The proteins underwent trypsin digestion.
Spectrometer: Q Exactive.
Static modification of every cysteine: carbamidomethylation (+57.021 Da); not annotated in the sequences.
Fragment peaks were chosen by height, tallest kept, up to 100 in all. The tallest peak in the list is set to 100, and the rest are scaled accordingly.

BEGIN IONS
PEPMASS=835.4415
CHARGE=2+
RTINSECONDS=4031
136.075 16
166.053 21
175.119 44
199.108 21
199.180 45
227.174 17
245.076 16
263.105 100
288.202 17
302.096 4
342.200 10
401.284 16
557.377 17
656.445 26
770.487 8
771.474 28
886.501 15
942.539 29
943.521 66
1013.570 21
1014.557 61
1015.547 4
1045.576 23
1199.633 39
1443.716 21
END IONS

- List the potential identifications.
  1. LLDEGQAGDN[Deamidated]VGVLLR 0.98

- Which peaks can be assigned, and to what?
  y1 175.119; a2 199.180; b2 227.174; int(DE) 245.076; y2 288.202; int(DEG) 302.096; b3 342.200; y3 401.284; y5 557.377; y6 656.445; y7 771.474; y8 886.501; y9 943.521; y10 1014.557; y12 1199.633; y14 1443.716